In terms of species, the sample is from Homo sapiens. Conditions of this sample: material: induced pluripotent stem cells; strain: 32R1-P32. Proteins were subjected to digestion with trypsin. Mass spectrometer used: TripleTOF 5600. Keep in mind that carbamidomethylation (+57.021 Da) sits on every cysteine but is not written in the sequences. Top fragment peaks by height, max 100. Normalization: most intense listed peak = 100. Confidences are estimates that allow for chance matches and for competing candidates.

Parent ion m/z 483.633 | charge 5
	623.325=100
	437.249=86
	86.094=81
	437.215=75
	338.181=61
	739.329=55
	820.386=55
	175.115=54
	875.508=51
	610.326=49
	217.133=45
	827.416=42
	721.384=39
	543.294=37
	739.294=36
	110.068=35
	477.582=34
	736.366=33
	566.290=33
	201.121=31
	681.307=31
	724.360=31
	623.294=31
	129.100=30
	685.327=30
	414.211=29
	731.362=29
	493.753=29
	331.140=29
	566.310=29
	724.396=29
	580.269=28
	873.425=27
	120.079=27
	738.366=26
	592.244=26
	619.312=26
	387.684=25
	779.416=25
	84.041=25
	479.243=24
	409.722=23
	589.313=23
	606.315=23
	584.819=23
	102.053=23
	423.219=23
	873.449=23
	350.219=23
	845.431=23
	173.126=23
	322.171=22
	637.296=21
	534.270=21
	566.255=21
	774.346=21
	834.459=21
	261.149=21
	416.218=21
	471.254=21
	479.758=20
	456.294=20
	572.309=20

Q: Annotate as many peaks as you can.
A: y2 at 338.18 | y3 at 437.25 | y4 at 566.29 | y5 at 623.33 | y6 at 724.36 | b3 at 350.22 | b7 at 736.37 | b8 at 873.43 | b8++ at 437.22 | b9++ at 493.75 | b10++ at 543.29 | y7-H2O at 820.39 | b11-H2O++ at 584.82 | a8 at 845.43 | imm(L/I) at 86.09

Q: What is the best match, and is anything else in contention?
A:
- VLHEAEGHIVTCETNTGEVYR | 99%

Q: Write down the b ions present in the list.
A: b3, b7, b8, b9 and b10.

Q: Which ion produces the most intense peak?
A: The ion y5 gives the peak at m/z 623.325; it corresponds to the last 5 residues (GEVYR), charge 1+.